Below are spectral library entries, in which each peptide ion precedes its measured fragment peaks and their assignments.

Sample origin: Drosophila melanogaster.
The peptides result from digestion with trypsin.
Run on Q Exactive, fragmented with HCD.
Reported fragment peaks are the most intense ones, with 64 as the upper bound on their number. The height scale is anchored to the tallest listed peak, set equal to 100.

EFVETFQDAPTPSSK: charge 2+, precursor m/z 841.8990
101.07   10 (imm(Q)), 102.05   13 (a_1), 110.07   9, 120.08   47 (imm(F)), 129.10   32 (y_1-18), 130.09   11 (y_1-17), 136.08   38, 147.11   21 (y_1),
171.11   7, 173.13   8, 174.06   8, 175.12   15, 185.09   8 (int PS), 201.12   20 (int VE-28), 207.11   20, 213.09   14,
219.15   7, 221.13   7, 228.13   7, 229.12   20 (int VE), 231.11   20, 233.15   7, 234.14   17 (y_2), 235.11   29,
244.09   7 (int QD), 245.08   25, 249.12   78 (a_2), 258.14   8, 259.11   20 (b_2-18), 277.12   84 (b_2), 303.10   8, 306.14   10,
312.15   12, 315.13   7 (int QDA), 321.17   6 (y_3), 330.18   12, 358.18   22 (b_3-18), 360.15   10, 376.19   15 (b_3), 377.18   6 (int TFQ),
400.22   16 (y_4-18), 418.13   16, 418.23   100 (y_4), 423.23   8, 424.23   9, 505.23   7 (b_4), 506.20   7, 519.28   8 (y_5),
529.26   7, 539.26   8 (y_10^2), 570.25   7, 588.27   9 (b_5-18), 598.32   11 (y_6-18), 616.33   62 (y_6), 668.29   6, 687.37   41 (y_7),
802.39   28 (y_8), 913.42   21 (y_9-17), 930.45   18 (y_9), 1077.52   27 (y_10), 1178.57   27 (y_11), 1290.58   6 (y_12-17), 1307.61   20 (y_12), 1406.64   6
Chance of being right: 99%

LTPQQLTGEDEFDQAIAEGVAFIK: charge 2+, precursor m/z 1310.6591
101.07   4 (imm(Q)), 115.09   15, 120.08   10 (imm(F)), 129.10   9 (y_1-18), 147.11   17 (y_1), 198.12   12 (int PQ-28), 209.09   4, 215.14   4 (b_2),
219.11   4 (int AF), 226.12   71 (int PQ), 233.16   4, 243.15   12, 257.12   5 (int QQ), 258.11   4 (int AEG), 260.20   15 (y_2), 325.19   4 (int QLT-18),
337.15   8, 343.19   5 (int QLT), 354.18   100 (int PQQ), 371.20   4, 407.27   19 (y_3), 422.24   4 (b_4-18), 439.26   13, 450.23   5,
455.22   6 (int TPQQ), 467.26   42 (int PQQL), 478.30   33 (y_4), 533.27   5, 540.31   4 (a_5), 550.30   21 (b_5-18), 551.28   5 (b_5-17), 568.31   24 (b_5),
577.37   8 (y_5), 634.39   32 (y_6), 651.34   4, 663.38   5 (b_6-18), 681.39   4 (b_6), 730.32   4, 730.82   9, 763.43   24 (y_7),
834.47   41 (y_8), 869.39   9, 947.55   15 (y_9), 1018.58   12 (y_10), 1082.52   10 (y_20-17^2), 1146.63   15 (y_11), 1195.08   5 (y_22-17^2), 1195.58   11 (y_22-17^2 13C),
1203.58   7 (y_22^2), 1204.10   16, 1204.59   13, 1261.68   5 (y_12), 1262.66   4, 1408.73   4 (y_13), 1409.72   10, 1537.78   5 (y_14),
1572.71   5, 1652.78   12, 1654.76   4, 1782.79   4, 1838.86   16 (y_17), 1839.83   12, 1939.92   9 (y_18), 1940.93   17 (y_18 13C)
Chance of being right: 99%